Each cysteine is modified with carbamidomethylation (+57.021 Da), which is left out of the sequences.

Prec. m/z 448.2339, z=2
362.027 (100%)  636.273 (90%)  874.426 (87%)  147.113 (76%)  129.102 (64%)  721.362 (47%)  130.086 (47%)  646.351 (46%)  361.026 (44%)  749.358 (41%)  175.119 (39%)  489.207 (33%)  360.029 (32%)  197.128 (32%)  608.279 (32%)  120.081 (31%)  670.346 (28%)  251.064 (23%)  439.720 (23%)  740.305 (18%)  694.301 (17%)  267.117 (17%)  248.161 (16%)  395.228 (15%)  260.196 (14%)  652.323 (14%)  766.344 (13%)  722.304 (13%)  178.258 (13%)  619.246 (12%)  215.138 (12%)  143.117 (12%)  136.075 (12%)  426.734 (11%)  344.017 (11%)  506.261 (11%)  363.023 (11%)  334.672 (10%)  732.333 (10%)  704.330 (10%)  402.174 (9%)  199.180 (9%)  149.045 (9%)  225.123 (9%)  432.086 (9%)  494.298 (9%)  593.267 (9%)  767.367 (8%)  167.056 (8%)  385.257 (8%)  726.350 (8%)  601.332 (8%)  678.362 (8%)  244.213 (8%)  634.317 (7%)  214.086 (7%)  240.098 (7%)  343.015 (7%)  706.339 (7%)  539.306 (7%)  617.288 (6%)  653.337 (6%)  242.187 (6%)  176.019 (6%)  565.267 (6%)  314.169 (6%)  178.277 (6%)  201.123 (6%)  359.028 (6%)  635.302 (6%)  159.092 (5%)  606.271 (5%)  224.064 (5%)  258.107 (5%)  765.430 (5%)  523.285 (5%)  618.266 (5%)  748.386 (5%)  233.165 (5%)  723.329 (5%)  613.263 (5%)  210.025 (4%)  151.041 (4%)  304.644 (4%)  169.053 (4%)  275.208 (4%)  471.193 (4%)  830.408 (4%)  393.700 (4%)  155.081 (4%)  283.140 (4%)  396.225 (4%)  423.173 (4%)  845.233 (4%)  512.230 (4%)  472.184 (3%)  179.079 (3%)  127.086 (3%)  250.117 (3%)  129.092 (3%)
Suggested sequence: [Carbamyl]-SRDSFLK (prob. 40%)
Annotation: {"636.27": "b5", "147.11": "y1", "129.10": "y1-18", "721.36": "a6", "130.09": "y1-17", "749.36": "b6", "489.21": "b4", "608.28": "a5", "120.08": "immonium F", "439.72": "p-17^2+", "260.20": "y2", "619.25": "b5-17", "732.33": "b6-17", "402.17": "b3", "494.30": "y4", "242.19": "y2-18", "765.43": "y6", "618.27": "b5-18", "471.19": "b4-18", "472.18": "b4-17"}

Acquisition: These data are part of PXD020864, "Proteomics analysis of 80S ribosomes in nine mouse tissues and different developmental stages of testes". This sample is of Mus musculus origin. Sample conditions: material: liver; time: adult; extract: 80S ribosome (monosome) proteins. Cleavage enzyme: trypsin. How were the spectra acquired? On Orbitrap Fusion Lumos, using HCD.